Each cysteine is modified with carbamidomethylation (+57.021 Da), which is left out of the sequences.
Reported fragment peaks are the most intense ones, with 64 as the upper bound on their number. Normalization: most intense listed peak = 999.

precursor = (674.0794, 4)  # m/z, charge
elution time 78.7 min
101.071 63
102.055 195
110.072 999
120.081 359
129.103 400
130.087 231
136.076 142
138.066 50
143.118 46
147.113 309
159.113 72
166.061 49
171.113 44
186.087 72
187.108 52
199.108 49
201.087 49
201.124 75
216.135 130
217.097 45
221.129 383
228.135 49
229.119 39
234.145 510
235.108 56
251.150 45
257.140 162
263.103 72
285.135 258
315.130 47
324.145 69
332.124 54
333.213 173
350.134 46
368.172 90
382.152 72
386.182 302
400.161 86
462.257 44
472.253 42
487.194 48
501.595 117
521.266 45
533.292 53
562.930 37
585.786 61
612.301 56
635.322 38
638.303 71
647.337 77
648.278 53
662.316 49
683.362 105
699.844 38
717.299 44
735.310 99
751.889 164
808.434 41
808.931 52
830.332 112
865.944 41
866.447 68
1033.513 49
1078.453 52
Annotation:
101.071,imm. Q
102.055,imm. E
110.072,imm. H
120.081,imm. F
129.103,y(1)-H2O
130.087,y(1)-NH3
147.113,y(1)
159.113,internal-SV-CO
186.087,internal-NA
187.108,internal-SV
201.087,internal-AE
201.124,internal-SL
216.135,y(2)-H2O
221.129,a(2)
228.135,internal-LN
229.119,internal-VE
234.145,y(2)
235.108,internal-FD-CO
251.150,internal-IH
257.140,internal-FH-CO
263.103,internal-FD
285.135,internal-FH
315.130,internal-NAE
332.124,internal-FDS-H2O
333.213,y(3)
350.134,internal-FDS
368.172,b(3)-H2O
386.182,b(3)
400.161,internal-HFD
462.257,y(4)
487.194,internal-HFDS
501.595,y(13) 3+
533.292,y(5)
647.337,y(6)
648.278,b(5)
683.362,y(12) 2+
717.299,b(6)-H2O
735.310,b(6)
751.889,y(13) 2+
808.434,y(14) 2+
808.931,y(14) 2+ M+1
865.944,y(15) 2+
866.447,y(15) 2+ M+1
1078.453,b(9)
Top hit: TFHFDSVEDIHSRFQSLNAEVSK
Posterior probability: 99%
Modifications: none | Calculated monoisotopic mass: 2692.2881 Da | Share of listed intensity explained: 85% | Cleavages seen: 13 of 22 | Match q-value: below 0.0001 | Protein match: Leukocyte elastase inhibitor A (Serpinb1a, Q9D154) | Protein's organism: Mus musculus

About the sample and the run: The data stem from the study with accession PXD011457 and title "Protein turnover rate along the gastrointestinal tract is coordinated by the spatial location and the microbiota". The sample was obtained from Mus musculus. The peptides result from digestion with trypsin. Ions fragmented via HCD.